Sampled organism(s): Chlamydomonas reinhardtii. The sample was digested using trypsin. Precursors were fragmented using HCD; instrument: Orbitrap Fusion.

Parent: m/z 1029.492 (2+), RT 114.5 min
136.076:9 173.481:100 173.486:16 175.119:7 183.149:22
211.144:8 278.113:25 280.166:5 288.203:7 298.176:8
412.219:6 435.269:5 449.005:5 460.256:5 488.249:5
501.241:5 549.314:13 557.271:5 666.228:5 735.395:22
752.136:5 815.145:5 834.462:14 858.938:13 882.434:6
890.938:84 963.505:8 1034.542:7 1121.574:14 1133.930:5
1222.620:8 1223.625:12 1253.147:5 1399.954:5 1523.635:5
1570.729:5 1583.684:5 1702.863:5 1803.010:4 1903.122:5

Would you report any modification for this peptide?
Yes. On the peptide: oxidation on M7.

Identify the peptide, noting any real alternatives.
YNPLSNM(ox)TSAEVWNFLR (prob. 99%)

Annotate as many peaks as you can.
136.076	Y immonium
175.119	y1
183.149	int PL-CO
211.144	int PL
278.113	b2
280.166	int PLS-H2O
288.203	y2
298.176	int PLS
412.219	int NPLS
435.269	y3
460.256	a4
488.249	b4
549.314	y4
557.271	b5-H2O
735.395	y5
834.462	y6
858.938	y15-CH4SO++
890.938	y15++
963.505	y7
1034.542	y8
1121.574	y9
1222.620	y10
1223.625	y10 iso1
1570.729	y13

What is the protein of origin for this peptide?
Uncharacterized protein (CHLRE_12g517150v5, A8J6A7), residues 210 to 226; the same sequence is also encoded elsewhere (other genes: 1).

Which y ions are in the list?
y1, y2, y3, y4, y5, y6, y7, y8, y9, y10, y13 and y15.